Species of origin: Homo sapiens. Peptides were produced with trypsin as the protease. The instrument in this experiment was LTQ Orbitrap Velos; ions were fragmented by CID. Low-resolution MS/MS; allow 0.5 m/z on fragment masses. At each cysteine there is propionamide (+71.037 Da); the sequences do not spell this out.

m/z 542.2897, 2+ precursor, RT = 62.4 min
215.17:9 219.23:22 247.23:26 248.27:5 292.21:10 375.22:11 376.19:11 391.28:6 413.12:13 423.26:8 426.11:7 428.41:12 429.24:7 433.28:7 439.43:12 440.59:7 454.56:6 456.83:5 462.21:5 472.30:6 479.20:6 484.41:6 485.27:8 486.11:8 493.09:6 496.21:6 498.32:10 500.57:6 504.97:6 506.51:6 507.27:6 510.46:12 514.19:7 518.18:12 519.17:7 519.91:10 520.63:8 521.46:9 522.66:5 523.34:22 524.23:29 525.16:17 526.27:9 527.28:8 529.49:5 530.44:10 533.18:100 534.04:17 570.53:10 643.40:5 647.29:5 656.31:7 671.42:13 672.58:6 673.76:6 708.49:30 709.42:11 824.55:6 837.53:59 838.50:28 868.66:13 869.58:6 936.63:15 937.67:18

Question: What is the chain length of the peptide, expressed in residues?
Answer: Number of residues: 9.

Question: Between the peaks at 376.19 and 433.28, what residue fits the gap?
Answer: For a gap of 57.09, the match is glycine (G), with residue mass 57.02.

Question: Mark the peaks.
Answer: 375.22 y_3 +KVE | 708.49 y_6 +GLY | 837.53 y_7 +E | 376.19 b_3 +FVE | 433.28 b_4 +G | 219.23 a_2 | 247.23 y_2 or b_2 | 936.63 y_8 or b_8 | 533.18 p-H2O++ | 838.50 y_7 iso1

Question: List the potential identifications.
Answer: FVEGLYKVE
Match probability: 98%

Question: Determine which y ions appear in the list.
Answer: y3, y6 and y7.

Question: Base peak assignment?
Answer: m/z 533.18: p-H2O++, the whole peptide after loss of water.